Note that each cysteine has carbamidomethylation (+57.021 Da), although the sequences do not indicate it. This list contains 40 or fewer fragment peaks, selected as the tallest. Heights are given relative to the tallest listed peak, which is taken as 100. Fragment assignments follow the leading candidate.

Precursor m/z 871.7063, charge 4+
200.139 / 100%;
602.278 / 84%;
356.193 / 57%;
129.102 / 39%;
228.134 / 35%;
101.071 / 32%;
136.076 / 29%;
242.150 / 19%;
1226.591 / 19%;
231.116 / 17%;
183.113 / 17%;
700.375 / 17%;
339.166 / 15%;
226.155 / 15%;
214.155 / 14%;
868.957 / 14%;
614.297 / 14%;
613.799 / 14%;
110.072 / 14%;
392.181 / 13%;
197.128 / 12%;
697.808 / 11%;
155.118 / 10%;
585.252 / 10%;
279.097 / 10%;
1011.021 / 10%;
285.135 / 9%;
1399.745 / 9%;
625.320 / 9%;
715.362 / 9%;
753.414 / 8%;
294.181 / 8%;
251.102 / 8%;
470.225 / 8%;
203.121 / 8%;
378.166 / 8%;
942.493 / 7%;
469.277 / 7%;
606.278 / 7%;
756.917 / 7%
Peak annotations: 200.139 -> a2; 602.278 -> y5; 356.193 -> b3; 228.134 -> b2; 101.071 -> immonium Q; 136.076 -> immonium Y; 242.150 -> int LQ; 1226.591 -> y11; 339.166 -> b3-NH3; 226.155 -> int KP; 214.155 -> int LQ-CO; 868.957 -> y16++; 614.297 -> y11++ M+1; 613.799 -> y11++; 110.072 -> immonium H; 392.181 -> int LDY; 197.128 -> int PV; 585.252 -> y5-NH3; 279.097 -> int DY; 1011.021 -> y18++; 285.135 -> int HF; 625.320 -> int PGEEVI; 715.362 -> y6; 753.414 -> b19+++; 251.102 -> int DY-CO; 470.225 -> int PKDE; 378.166 -> int DYV; 942.493 -> y17++; 469.277 -> b4
Putative peptide: NLQLDYVDLYLIHFPVSVKPGEEVIPKDEN
How sure: 90%
Mods: none | Theoretical neutral mass: 3482.7973 Da | Precursor error: -0.4 ppm | Matched intensity: 80% | Bonds covered: 9 of 29

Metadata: The material is from Homo sapiens. The sample: material: bladder tissue; method: LC-MS/MS, Q Exactive HF. Acquired with HCD fragmentation.